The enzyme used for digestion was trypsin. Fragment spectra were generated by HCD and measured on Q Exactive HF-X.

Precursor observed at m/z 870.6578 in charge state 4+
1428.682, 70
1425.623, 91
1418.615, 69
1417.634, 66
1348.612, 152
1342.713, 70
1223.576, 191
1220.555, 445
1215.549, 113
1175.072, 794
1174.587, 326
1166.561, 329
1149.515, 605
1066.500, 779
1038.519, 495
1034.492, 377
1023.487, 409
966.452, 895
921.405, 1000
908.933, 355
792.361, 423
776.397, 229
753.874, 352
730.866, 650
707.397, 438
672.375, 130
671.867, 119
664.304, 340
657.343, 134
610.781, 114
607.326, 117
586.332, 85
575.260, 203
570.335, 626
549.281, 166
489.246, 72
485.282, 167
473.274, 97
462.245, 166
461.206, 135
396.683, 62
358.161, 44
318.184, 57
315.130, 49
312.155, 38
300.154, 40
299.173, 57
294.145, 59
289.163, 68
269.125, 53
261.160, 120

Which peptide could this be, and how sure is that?
RGTFSDQELDAQSLDDEDDSLQHAVHPALNR (confidence 99%)

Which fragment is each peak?
289.16 (y2), 473.27 (y4), 570.34 (y5), 707.40 (y6), 1342.71 (y12), 671.87 (y12²⁺), 908.93 (y16²⁺), 966.45 (y17²⁺), 1066.50 (y19²⁺), 1223.58 (y22²⁺), 462.25 (b4), 549.28 (b5), 664.30 (b6), 792.36 (b7), 396.68 (b7²⁺), 921.41 (b8), 461.21 (b8²⁺), 1034.49 (b9), 1149.52 (b10), 575.26 (b10²⁺), 1220.56 (b11), 610.78 (b11²⁺), 1348.61 (b12), 1417.63 (b13-H2O), 1418.62 (b13-NH3), 299.17 (int. ALN), 300.15 (int. LDA), 315.13 (int. DAQ), 358.16 (int. ELD), 672.38 (y12²⁺+i)